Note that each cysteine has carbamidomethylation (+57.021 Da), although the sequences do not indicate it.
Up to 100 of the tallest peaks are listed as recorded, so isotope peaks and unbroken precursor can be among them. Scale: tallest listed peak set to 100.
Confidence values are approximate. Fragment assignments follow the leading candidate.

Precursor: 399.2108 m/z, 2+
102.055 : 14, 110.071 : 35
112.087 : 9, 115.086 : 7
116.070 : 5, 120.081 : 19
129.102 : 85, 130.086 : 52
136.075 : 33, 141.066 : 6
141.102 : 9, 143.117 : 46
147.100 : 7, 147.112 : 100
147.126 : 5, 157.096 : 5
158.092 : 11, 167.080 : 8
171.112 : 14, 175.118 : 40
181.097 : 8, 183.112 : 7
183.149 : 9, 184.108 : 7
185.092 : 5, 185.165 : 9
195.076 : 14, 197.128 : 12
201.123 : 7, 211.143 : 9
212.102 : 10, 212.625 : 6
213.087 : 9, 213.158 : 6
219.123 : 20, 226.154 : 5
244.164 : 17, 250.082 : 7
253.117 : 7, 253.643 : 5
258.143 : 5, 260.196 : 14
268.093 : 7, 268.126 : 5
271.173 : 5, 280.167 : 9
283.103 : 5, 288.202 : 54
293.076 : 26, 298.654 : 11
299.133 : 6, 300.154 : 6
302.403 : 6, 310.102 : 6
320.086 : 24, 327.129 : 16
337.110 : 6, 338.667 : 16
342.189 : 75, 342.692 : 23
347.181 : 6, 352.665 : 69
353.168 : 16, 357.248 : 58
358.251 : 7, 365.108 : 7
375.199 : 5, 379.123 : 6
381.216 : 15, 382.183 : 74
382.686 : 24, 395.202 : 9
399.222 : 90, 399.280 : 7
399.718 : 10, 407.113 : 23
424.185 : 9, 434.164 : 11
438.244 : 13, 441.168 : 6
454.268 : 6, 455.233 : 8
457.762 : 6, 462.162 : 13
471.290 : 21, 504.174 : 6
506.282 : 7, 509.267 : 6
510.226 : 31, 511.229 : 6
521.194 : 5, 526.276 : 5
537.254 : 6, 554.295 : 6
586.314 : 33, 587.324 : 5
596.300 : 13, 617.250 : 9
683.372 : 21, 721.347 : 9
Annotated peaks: y1+ +K 147.112; y2+ +L 260.196; y3+ +P 357.248; y4+ +N 471.290; y5+ +D 586.314; y6+ +P 683.372; y6++ 342.189; b2+ +NP 212.102; b3+ +D 327.129; b4+ +N 441.168; y1-H2O+ 129.102; y1-NH3+ 130.086; y4-NH3+ 454.268; b2-NH3+ 195.076; b3-NH3+ 310.102; b5-NH3+ 521.194; a2+ 184.108; a3+ 299.133; int PDNP 424.185; y6++ isotope 342.692; y3+ isotope 358.251; y5+ isotope 587.324
Peptide call: NPDNPLK [0.99]
Modified residues: none; Monoisotopic mass: 796.4079 Da; Precursor error: -1.1 ppm; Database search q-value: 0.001; Stretches of unproven order: none

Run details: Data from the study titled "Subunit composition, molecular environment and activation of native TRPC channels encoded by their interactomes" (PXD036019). Species in the dataset: Mus musculus and Rattus norvegicus. Experimental condition: material: brain plasma membrane-enriched fraction; genotype: TRPC1 knockout; treatment: affinity purification with anti-TRPC1 antibodies (1A+1B); extract: solubilised in ComplexioLyte CL-91. The peptides result from digestion with trypsin.